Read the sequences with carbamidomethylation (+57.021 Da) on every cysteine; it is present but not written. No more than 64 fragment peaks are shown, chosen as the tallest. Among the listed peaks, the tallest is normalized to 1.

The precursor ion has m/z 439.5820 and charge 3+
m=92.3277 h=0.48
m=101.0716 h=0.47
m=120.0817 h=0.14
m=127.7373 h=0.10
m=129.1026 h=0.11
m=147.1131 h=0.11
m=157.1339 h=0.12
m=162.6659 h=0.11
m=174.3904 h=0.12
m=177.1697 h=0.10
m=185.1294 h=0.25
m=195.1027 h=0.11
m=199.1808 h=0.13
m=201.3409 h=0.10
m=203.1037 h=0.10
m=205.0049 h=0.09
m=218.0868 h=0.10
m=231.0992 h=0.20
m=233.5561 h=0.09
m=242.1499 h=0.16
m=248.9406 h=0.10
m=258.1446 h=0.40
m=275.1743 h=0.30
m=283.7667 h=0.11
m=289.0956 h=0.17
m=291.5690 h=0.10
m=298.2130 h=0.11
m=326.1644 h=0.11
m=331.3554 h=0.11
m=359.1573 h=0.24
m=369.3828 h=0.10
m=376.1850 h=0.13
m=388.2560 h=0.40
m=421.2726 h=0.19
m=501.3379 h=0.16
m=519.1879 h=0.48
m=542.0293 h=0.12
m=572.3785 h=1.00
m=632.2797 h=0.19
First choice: TEQCLLALLQK
Certainty: high
Competing matches: nothing close
Elemental formula: C57H101N15O18S; Bonds covered: 9 of 10; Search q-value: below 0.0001; Protein match: Tyrosine-protein kinase BAZ1B (Baz1b, Q9Z277); Residues: 1428-1438; Measured neutral mass: 1315.724 Da
Interpreted peaks: 101.0716 immonium Q, 129.1026 y(1)-H2O, 147.1131 y(1), 157.1339 internal LA-CO, 185.1294 internal LA, 203.1037 a(2), 231.0992 b(2), 242.1499 internal LQ, 258.1446 y(2)-NH3, 275.1743 y(2), 289.0956 internal QC, 298.2130 internal LLA, 359.1573 b(3), 388.2560 y(3), 501.3379 y(4), 519.1879 b(4), 572.3785 y(5), 632.2797 b(5)

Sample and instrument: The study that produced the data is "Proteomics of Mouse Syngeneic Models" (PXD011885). The material is from Mus musculus. Digestion: trypsin. Mass spectrometer Q Exactive, fragmentation HCD.